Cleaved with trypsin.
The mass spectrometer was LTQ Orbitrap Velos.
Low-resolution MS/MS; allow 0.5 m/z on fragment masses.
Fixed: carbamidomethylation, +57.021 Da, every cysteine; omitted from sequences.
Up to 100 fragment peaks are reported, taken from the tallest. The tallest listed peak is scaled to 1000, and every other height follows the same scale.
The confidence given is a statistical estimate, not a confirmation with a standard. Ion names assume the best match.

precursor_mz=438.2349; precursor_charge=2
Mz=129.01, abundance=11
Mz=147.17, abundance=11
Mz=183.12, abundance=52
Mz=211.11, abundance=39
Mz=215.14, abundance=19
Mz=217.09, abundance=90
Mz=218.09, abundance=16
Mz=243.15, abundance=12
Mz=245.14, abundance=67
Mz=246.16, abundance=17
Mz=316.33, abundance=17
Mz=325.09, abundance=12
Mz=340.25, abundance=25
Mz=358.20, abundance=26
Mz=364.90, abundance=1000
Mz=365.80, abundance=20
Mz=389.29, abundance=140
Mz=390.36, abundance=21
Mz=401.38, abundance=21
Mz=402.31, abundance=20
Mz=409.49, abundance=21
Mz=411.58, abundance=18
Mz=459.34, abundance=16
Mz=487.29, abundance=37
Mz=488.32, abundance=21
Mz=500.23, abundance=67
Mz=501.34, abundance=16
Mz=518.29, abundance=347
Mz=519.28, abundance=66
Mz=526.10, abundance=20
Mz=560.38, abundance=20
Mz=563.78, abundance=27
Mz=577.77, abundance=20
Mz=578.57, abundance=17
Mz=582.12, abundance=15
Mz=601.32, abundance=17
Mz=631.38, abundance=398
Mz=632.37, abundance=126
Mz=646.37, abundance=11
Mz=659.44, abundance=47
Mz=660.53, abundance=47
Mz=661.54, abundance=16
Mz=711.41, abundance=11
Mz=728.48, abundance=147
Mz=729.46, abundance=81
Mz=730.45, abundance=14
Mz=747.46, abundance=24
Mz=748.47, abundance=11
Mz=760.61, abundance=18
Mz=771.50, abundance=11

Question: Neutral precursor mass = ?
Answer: 874.455 Da, i.e. (m/z − 1.00728) × 2.

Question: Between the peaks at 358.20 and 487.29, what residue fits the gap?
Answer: The step is 129.09; glutamate (E) has residue mass 129.04 and matches it.

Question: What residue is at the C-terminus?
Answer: Lysine, symbol K.

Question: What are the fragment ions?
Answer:
- a2, 217.09
- b2, 245.14
- b3-H2O, 340.25
- b3, 358.20
- y7++, 364.90
- y4, 389.29
- y4 isotope, 390.36
- b4, 487.29
- y5-H2O, 500.23
- y5, 518.29
- y5 isotope, 519.28
- y6, 631.38
- y6 isotope, 632.37
- y7, 728.48

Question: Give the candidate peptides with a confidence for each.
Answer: FPIEGGQK, probability 0.99

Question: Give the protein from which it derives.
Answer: SH3 and PX domain-containing protein 2A (SH3PXD2A, Q5TCZ1), residues 58 to 65.